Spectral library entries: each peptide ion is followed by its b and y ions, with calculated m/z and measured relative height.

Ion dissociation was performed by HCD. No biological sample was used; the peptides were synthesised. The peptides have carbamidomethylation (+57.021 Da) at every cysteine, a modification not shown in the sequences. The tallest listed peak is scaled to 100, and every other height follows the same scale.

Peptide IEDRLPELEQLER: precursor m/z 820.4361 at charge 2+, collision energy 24
175.12 18.8 y(1)
243.13 3.2 b(2)
514.26 4.4 b(4)
545.30 6.6 y(4)
612.32 3.5 b(10)^2
627.35 3.1 b(5)
641.86 41.7 y(10)^2
699.37 100.0 y(11)^2
787.43 7.9 y(6)
853.44 7.2 b(7)
1013.53 13.0 y(8)
1095.57 9.6 b(9)
1126.61 5.9 y(9)
1223.63 4.5 b(10)
1465.75 12.2 b(12)

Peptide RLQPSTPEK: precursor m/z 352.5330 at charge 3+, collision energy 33
147.11 28.9 y(1)
187.11 9.0 y(3)^2
199.63 14.4 b(3)^2
270.19 100.0 b(2)
276.16 21.4 y(2)
329.67 5.0 y(6)^2
373.21 80.7 y(3)
398.25 91.2 b(3)
474.26 16.6 y(4)
561.29 13.3 y(5)
658.34 12.7 y(6)

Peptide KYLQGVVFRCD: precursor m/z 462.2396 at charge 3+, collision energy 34
134.04 3.4 y(1)
267.16 5.9 b(4)^2
292.17 3.1 b(2)
294.08 11.5 y(2)
295.67 2.7 b(5)^2
299.13 3.0 y(4)^2
348.66 3.9 y(5)^2
405.25 8.7 b(3)
450.18 18.9 y(3)
533.31 4.1 b(4)
546.32 0.6 b(9)^2
590.33 31.8 b(5)
597.24 100.0 y(4)
689.40 14.7 b(6)
696.31 96.1 y(5)
788.47 1.1 b(7)
795.38 2.9 y(6)
852.40 6.0 y(7)

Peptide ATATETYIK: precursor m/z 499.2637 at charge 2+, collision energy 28
147.11 8.8 y(1)
173.09 43.2 b(2)
244.13 0.5 b(3)
260.20 5.9 y(2)
345.18 1.7 b(4)
377.70 2.8 y(6)^2
413.22 1.6 y(7)^2
423.26 6.4 y(3)
463.75 2.9 y(8)^2
524.31 14.2 y(4)
653.35 21.2 y(5)
754.40 55.4 y(6)
825.44 100.0 y(7)
926.48 8.2 y(8)

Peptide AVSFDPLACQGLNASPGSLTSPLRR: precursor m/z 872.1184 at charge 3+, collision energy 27
171.11 23.0 b(2)
175.12 3.1 y(1)
258.14 14.0 b(3)
271.18 1.6 y(4)^2
365.22 1.6 y(6)^2
520.24 7.7 b(5)
542.32 2.1 y(10)^2
585.83 2.0 y(11)^2
678.37 3.5 y(13)^2
730.38 1.5 b(7)
763.43 8.8 y(15)^2
827.46 7.2 y(16)^2
907.47 20.1 y(17)^2
942.99 25.6 y(18)^2
999.53 9.9 y(19)^2
1048.06 100.0 y(20)^2
1105.57 29.6 y(21)^2
1179.11 12.2 y(22)^2
1222.62 44.4 y(23)^2